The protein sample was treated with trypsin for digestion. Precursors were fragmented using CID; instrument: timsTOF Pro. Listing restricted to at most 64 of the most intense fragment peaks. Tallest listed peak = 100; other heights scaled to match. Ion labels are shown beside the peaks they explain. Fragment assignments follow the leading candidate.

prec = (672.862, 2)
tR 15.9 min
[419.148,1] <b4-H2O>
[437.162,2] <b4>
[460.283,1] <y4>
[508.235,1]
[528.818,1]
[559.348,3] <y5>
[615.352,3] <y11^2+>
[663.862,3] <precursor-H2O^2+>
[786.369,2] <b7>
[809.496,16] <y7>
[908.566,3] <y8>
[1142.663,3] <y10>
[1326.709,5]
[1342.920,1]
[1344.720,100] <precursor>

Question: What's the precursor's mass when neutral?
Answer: The calculation (m/z − 1.00728) × 2 returns 1343.709 Da.

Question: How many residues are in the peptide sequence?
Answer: Peptide length = 12 residues.

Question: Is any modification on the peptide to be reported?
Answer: Nope.

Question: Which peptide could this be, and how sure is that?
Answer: DSSFVHLVTALR (confidence 99%)